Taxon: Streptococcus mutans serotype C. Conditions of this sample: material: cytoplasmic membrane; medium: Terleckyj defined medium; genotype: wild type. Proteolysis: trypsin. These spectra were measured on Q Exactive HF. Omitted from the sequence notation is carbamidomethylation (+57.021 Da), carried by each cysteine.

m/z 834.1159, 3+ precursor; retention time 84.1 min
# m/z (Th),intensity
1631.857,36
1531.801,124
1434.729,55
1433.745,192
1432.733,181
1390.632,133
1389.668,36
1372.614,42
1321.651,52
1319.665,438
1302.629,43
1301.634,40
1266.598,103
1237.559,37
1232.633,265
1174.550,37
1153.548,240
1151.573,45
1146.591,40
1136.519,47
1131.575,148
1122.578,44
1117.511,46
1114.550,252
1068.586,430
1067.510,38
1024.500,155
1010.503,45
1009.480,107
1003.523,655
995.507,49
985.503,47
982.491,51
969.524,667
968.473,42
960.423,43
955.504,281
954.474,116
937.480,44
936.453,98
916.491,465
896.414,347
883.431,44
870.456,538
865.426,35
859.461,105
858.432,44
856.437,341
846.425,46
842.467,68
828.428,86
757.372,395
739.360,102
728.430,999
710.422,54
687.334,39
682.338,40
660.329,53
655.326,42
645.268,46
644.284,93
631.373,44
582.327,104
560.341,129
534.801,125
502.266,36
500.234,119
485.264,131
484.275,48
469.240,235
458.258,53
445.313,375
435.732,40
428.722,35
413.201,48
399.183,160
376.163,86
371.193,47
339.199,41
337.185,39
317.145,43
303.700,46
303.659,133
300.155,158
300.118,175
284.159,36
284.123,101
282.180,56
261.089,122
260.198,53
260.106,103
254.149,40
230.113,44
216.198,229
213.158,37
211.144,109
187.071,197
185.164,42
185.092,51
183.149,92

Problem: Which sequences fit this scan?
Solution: IPSDVTSGIVVLSTQSGMPADGKLK
Confidence in the match: high

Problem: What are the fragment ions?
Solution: 260.198 [y2], 445.313 [y4], 560.341 [y5], 631.373 [y6], 728.430 [y7], 859.461 [y8], 916.491 [y9], 1003.523 [y10], 502.266 [y10++], 1131.575 [y11], 1232.633 [y12], 1319.665 [y13], 660.329 [y13++], 1432.733 [y14], 1531.801 [y15], 211.144 [b2], 413.201 [b4], 757.372 [b8], 870.456 [b9], 969.524 [b10], 1068.586 [b11], 710.422 [y7-H2O], 985.503 [y10-H2O], 1114.550 [y11-NH3], 1301.634 [y13-H2O], 1302.629 [y13-NH3], 682.338 [b7-H2O], 739.360 [b8-H2O], 183.149 [a2], 828.428 [precursor-NH3+++], 185.092 [internal PS], 185.164 [internal IV-CO], 187.071 [internal AD], 213.158 [internal IV], 230.113 [internal TQ], 284.123 [internal PAD], 300.118 [internal PSD], 317.145 [internal STQ], 469.240 [internal PADGK], 500.234 [internal PSDVT], 582.327 [internal PADGKL], 1433.745 [y14 isotope]

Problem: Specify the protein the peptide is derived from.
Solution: Serine protease HtrA (htrA, Q8DRQ6), residues 320 to 344.